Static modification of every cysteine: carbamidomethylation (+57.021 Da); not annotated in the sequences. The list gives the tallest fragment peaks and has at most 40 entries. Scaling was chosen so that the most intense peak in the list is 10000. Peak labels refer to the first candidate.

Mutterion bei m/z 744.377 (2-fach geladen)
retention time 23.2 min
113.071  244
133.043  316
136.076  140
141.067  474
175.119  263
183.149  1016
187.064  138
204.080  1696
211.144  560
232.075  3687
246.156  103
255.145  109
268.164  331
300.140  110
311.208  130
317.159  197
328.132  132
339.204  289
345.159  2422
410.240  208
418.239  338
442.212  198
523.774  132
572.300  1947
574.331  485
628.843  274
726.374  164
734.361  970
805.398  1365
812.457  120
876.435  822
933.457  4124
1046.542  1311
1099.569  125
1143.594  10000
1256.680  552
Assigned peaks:
133.04	a_1
175.12	y_1
183.15	int. LP-CO
204.08	a_2
211.14	int. LP
232.08	b_2
246.16	y_2
268.16	int. PLG
339.20	int. PLGA
345.16	b_3
410.24	int. PLGAA
418.24	y_4
442.21	b_4
523.77	y_11^2+
572.30	y_12^2+
574.33	y_6
628.84	y_13^2+
734.36	y_7
805.40	y_8
876.44	y_9
933.46	y_10
1046.54	y_11
1143.59	y_12
1256.68	y_13
Proposed sequence: CALPLGAACGVATAR
Confidence: very strong
PTMs: only the fixed ones; Calculated mass: 1486.7385 Da; Explained intensity: 94%; From protein: Insulin-like growth factor-binding protein 1 (IGFBP1, P08833); Precursor neutral mass: 1486.739 Da; Termini: one end was not made by the enzyme

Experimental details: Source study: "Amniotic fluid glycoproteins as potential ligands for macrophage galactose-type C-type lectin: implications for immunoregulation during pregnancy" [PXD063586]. The sample under study is from Homo sapiens. The sample: material: amniotic fluid. Enzyme: trypsin. Spectra from Orbitrap Exploris 480.